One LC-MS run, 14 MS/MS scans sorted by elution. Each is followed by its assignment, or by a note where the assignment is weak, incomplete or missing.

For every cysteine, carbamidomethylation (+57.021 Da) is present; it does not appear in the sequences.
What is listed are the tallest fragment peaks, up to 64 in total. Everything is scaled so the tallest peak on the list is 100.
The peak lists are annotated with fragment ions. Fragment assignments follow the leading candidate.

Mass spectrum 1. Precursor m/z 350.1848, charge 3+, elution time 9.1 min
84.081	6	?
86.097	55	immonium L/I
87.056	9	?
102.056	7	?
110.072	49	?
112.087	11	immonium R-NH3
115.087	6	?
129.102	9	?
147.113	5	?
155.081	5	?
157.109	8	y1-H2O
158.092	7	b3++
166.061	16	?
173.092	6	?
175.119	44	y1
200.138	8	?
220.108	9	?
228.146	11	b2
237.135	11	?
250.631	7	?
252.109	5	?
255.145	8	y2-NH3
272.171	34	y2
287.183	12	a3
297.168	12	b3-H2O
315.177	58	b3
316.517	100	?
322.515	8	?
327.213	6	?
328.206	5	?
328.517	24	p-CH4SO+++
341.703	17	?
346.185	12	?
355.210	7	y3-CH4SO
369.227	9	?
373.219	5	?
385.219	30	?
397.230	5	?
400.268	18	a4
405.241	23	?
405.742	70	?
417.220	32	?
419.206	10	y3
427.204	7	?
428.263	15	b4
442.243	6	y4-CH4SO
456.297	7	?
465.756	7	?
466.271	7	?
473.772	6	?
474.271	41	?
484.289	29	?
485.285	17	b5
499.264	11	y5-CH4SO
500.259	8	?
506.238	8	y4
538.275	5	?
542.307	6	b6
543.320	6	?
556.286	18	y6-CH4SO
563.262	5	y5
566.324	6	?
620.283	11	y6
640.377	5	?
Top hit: RASLGGSM[+15.9949]PR isolated at M+1
Match confidence: high
Alternatives: n/a
Theoretical neutral mass: 1046.5291 Da
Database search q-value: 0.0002

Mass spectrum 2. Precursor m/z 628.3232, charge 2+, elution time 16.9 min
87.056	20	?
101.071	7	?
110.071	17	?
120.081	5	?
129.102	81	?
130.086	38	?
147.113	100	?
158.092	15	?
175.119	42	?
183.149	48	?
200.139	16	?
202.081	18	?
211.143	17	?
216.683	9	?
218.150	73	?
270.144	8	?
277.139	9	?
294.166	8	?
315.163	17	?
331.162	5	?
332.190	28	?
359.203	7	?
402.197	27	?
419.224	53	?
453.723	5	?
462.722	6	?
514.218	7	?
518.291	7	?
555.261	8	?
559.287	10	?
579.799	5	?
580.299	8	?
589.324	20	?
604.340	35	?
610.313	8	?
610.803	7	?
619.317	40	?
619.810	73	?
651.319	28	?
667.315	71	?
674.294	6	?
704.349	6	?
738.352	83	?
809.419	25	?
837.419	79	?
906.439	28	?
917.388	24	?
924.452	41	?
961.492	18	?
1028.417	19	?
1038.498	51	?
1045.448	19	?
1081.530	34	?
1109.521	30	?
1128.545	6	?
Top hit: unidentified

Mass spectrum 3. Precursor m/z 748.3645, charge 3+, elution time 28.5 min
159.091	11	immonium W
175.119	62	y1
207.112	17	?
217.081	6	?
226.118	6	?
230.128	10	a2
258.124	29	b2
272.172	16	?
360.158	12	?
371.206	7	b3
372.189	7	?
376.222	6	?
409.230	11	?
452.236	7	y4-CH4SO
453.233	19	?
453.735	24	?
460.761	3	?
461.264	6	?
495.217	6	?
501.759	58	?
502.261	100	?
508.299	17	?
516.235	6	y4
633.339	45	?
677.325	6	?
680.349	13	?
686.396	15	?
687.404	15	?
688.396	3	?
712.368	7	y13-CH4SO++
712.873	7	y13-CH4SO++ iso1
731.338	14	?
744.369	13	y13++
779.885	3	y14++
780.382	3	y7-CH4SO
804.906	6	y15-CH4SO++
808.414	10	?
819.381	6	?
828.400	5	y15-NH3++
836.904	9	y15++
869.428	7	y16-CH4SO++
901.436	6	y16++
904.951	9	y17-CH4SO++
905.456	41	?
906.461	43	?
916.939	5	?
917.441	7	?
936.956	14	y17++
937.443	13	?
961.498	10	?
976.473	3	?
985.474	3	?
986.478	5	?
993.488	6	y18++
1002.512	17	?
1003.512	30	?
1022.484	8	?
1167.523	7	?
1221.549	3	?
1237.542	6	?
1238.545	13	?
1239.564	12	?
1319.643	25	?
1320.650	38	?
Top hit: AWLAENAPNVHPVGRN[+0.9840]GM[+15.9949]HR
Match confidence: medium
Alternatives: AWLAENAPN[+0.9840]VHPVGRNGM[+15.9949]HR, very low
Localization is not certain.

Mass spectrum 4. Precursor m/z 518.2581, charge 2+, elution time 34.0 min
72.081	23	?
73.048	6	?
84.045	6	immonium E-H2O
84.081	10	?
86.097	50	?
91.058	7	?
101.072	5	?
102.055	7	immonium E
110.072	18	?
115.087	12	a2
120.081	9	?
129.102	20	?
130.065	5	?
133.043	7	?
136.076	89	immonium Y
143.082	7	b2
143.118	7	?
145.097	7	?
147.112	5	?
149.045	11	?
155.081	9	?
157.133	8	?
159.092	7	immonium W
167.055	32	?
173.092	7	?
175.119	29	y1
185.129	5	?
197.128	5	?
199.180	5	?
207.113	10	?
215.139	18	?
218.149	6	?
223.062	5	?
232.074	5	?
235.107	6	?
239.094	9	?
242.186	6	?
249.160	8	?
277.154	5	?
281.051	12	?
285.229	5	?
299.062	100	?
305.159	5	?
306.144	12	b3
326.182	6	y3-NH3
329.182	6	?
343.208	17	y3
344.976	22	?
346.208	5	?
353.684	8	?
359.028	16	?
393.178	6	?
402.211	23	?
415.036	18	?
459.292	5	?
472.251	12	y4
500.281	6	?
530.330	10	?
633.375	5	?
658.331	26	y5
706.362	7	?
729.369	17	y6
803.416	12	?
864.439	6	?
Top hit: AAYAWEPAR isolated at M+1
Match confidence: high
Alternatives: n/a
Theoretical neutral mass: 1033.4981 Da
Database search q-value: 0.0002

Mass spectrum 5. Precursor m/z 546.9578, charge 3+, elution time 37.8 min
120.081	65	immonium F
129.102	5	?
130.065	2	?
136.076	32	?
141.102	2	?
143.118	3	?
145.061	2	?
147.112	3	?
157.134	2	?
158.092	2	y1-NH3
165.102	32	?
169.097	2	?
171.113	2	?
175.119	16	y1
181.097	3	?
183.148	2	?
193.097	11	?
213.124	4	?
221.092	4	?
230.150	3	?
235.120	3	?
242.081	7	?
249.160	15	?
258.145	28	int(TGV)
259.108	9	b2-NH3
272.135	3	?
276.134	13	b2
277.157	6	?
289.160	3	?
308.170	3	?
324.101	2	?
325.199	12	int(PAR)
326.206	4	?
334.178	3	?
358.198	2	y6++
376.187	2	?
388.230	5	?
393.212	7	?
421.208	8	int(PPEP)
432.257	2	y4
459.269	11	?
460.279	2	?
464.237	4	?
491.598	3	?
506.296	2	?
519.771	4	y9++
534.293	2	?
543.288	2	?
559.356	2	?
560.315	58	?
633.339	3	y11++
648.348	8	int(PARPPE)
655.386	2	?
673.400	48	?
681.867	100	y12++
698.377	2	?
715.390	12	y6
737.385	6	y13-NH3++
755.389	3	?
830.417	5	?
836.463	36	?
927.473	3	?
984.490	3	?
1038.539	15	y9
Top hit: FQPARPPEPWTGVR isolated at M+1
Match confidence: fairly high
Alternatives: n/a
Theoretical neutral mass: 1636.8474 Da
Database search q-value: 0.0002

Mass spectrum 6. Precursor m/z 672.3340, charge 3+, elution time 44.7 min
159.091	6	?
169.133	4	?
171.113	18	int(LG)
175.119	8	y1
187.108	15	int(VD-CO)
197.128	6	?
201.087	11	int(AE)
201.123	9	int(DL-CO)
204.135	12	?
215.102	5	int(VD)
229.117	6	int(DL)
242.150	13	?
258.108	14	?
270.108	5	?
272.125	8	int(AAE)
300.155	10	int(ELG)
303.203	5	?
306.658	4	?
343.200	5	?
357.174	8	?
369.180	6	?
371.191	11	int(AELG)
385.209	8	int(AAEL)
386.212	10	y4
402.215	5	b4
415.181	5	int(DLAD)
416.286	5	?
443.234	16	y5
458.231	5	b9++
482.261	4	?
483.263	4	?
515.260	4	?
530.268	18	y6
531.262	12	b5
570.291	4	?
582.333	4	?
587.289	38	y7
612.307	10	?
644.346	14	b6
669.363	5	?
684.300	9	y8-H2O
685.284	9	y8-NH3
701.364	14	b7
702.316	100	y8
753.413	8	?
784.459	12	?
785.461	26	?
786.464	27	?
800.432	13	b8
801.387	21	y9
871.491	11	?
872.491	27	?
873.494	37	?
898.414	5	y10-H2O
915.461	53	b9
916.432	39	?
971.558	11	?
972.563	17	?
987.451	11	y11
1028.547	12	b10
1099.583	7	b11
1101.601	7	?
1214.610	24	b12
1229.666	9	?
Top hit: KMAAELGVDLADVN[+0.9840]GSGPGGR
Match confidence: high
Alternatives: n/a
Theoretical neutral mass: 2013.9790 Da
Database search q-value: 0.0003

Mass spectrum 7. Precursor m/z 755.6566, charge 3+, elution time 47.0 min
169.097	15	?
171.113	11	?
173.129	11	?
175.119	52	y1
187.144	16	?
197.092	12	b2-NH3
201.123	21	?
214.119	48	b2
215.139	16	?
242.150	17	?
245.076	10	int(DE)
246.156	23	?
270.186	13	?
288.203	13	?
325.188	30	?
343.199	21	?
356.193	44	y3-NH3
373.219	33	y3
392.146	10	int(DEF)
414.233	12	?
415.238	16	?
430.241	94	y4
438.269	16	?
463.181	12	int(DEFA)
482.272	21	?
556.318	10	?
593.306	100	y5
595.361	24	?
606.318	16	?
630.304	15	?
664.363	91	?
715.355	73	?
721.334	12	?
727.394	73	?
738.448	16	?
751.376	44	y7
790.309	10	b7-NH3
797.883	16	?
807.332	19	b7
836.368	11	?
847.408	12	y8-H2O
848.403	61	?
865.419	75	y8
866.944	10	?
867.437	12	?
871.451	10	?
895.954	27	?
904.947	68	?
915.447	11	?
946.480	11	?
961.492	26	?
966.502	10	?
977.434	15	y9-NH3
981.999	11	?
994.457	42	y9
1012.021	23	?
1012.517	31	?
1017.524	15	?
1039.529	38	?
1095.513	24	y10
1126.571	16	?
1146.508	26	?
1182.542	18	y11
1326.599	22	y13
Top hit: VNMDEFAMGSSTENSAYGPTR isolated at M+1
Match confidence: high
Alternatives: n/a
Theoretical neutral mass: 2262.9521 Da
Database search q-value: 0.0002

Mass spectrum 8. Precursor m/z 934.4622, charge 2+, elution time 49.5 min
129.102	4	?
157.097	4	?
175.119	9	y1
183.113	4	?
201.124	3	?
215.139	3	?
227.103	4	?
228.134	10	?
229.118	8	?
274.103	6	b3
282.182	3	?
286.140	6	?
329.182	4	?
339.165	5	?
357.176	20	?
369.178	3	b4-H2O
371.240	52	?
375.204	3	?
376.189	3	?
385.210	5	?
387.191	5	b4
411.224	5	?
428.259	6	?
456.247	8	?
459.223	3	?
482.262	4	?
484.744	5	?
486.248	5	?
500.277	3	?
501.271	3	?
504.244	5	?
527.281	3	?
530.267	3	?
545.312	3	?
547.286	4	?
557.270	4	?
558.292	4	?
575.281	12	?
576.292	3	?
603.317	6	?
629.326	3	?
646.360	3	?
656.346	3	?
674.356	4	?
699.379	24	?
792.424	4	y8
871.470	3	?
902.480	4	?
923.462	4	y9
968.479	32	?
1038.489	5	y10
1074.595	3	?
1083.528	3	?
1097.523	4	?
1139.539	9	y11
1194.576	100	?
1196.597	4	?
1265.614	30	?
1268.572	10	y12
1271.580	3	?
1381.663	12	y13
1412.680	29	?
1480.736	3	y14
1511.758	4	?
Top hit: GDTLVLETDMTTASGTVR isolated at M+1
Match confidence: fairly high
Alternatives: n/a
Theoretical neutral mass: 1865.9041 Da
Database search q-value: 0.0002

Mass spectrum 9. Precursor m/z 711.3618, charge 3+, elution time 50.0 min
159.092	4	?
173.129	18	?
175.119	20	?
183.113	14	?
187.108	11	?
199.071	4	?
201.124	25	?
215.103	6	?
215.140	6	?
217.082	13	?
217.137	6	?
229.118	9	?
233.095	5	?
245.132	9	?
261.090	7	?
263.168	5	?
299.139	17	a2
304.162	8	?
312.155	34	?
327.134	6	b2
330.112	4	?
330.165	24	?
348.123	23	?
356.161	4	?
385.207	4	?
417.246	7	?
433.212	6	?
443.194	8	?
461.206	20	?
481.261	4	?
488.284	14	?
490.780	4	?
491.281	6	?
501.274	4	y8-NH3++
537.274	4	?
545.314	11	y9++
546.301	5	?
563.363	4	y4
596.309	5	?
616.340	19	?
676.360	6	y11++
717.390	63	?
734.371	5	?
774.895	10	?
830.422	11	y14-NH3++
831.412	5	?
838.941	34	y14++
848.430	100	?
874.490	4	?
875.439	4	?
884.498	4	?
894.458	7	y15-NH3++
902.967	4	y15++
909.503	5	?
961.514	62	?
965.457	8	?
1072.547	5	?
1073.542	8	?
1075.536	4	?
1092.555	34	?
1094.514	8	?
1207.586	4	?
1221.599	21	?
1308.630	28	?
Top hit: YYQPIDFDARPSDLFRK isolated at M+1
Match confidence: medium
Alternatives: n/a

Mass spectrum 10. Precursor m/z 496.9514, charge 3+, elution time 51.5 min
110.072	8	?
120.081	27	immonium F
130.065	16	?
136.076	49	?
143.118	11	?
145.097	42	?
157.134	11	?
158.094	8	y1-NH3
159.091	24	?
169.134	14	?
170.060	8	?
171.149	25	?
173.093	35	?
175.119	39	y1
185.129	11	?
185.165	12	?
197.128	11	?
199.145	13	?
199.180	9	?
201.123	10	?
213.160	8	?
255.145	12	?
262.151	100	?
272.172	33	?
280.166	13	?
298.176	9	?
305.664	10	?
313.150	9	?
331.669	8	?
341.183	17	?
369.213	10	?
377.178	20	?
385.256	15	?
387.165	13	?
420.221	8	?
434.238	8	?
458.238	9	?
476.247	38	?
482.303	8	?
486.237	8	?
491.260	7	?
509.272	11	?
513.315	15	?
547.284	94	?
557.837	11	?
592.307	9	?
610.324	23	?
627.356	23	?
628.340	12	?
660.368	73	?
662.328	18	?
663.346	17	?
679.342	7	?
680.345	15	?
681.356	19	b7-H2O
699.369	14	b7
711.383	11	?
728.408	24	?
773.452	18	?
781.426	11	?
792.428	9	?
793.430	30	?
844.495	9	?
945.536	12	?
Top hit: QAGSELLLVPSAFR isolated at M+1
Match confidence: very low
Alternatives: LTTLDALVDTALSR, very low
More than one sequence is compatible with the scan.

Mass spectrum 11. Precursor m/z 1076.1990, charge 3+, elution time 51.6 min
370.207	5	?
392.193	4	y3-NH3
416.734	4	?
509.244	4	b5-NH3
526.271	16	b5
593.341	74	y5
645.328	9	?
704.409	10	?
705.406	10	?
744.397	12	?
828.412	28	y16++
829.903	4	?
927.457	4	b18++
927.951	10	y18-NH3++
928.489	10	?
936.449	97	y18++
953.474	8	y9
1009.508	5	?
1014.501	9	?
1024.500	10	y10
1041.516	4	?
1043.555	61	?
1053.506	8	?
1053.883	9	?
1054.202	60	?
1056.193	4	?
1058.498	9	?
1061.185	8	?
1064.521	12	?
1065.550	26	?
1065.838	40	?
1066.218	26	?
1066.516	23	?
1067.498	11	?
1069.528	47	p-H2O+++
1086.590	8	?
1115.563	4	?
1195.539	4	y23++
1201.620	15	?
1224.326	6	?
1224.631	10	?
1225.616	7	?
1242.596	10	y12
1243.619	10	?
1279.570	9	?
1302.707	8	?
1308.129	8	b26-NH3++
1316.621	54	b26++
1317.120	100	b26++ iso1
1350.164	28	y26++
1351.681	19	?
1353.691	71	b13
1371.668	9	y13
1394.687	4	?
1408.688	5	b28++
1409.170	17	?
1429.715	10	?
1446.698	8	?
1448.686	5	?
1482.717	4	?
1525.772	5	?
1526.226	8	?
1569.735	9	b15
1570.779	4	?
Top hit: SPQGRPVIFQAGDSEAGREFAASSADAIFSR isolated at M+2
Match confidence: fairly high
Alternatives: n/a
Theoretical neutral mass: 3223.5647 Da
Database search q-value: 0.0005

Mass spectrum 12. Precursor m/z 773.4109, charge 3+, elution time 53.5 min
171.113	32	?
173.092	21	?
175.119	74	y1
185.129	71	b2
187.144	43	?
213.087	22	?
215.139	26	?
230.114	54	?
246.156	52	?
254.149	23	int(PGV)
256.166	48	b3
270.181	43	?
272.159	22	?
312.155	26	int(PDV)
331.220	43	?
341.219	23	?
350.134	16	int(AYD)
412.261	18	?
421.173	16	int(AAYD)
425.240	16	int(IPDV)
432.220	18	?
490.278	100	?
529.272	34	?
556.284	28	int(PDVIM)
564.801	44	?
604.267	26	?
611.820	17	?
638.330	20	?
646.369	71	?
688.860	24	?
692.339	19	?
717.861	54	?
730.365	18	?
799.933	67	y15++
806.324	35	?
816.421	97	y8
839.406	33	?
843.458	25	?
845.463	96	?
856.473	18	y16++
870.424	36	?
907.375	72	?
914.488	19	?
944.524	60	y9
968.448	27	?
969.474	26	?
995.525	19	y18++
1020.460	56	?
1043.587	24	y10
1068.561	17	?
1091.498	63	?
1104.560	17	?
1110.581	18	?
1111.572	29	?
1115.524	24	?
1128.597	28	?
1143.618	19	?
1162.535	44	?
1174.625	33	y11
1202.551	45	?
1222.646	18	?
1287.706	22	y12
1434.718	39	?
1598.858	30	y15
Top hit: IAAAYDIPDVIMVKPGVGETTR isolated at M+2
Match confidence: fairly high
Alternatives: n/a
Theoretical neutral mass: 2315.2195 Da
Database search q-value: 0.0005

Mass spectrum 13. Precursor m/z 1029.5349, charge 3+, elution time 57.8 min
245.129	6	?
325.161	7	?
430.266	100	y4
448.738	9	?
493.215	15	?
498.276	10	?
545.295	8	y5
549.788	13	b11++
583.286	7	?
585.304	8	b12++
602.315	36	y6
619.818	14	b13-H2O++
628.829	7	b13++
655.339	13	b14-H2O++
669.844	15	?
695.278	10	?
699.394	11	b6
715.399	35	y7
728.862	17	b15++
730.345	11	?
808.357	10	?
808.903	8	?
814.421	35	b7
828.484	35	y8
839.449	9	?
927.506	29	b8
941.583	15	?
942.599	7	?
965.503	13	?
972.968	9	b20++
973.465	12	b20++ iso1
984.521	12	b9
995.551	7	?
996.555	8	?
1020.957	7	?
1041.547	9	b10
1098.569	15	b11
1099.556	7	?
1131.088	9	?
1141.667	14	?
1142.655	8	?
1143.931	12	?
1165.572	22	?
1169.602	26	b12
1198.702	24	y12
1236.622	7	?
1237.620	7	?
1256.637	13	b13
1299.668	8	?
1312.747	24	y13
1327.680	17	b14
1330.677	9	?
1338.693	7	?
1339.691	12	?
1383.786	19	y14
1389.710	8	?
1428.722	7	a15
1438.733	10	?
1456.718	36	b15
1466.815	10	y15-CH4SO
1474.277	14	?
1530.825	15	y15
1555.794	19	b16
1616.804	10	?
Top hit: RPANFLDIGGGASAEVM[+15.9949]ANGLSIILGDPSVK isolated at M+1
Match confidence: high
Alternatives: n/a
Theoretical neutral mass: 3084.5914 Da
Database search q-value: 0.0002

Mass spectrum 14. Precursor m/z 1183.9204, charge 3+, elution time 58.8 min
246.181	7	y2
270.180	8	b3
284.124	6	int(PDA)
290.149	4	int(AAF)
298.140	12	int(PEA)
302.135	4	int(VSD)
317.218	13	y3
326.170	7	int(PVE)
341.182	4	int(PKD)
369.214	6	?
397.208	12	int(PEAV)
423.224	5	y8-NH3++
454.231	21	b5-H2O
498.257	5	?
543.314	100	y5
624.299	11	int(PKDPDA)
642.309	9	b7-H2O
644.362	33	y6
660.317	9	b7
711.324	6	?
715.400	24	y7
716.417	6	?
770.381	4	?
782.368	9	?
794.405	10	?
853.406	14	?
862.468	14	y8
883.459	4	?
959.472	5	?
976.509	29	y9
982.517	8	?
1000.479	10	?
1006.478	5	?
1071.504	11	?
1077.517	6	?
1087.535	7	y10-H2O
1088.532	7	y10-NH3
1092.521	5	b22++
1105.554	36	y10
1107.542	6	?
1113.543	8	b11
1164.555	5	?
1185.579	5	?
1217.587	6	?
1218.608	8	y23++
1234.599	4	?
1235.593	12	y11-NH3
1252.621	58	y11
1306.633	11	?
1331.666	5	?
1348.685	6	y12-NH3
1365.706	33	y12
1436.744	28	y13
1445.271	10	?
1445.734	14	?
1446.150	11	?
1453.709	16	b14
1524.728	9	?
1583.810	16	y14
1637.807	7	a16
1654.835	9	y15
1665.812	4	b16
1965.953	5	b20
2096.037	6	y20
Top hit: GIVSDSTPVEQPKDPDASAAFALFENFATPEAVK isolated at M+1
Match confidence: high
Alternatives: n/a
Theoretical neutral mass: 3547.7359 Da
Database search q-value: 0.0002

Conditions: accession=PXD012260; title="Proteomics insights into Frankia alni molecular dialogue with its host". Sample from Frankia alni ACN14a. Recorded for this sample: strain: ACN14a. Digestion: trypsin. Source instrument: Q Exactive.